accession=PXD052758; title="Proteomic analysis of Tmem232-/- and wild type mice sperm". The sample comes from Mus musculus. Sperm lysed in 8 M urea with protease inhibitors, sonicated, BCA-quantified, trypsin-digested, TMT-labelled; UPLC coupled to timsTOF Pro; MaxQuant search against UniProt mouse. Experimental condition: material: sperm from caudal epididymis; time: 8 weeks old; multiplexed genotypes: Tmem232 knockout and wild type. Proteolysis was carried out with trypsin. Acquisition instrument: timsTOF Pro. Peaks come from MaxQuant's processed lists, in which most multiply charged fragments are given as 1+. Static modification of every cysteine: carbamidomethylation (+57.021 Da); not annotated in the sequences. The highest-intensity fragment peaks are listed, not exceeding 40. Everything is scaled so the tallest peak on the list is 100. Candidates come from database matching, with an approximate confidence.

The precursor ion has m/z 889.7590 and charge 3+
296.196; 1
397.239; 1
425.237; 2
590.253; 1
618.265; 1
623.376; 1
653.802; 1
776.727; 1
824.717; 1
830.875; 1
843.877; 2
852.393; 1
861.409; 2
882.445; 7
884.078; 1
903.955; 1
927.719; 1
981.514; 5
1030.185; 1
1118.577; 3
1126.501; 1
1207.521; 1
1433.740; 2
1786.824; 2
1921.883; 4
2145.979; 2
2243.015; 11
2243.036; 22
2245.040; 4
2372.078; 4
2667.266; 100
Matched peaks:
* 882.445 = y7
* 981.514 = y8
* 1118.577 = y9
* 1921.883 = y16
* 2145.979 = y18
* 2243.036 = y19
* 2372.078 = y20
* 296.196 = b3
* 425.237 = b4
* 861.409 = b8
* 618.265 = b11++
* 843.877 = b15++
* 884.078 = p-NH3+++
* 2667.266 = p
Proposed peptide: (+26.02)-LGVEPSHDDCVSVQHVCTIVSFR, speculative, 35% or something else, fair, 65%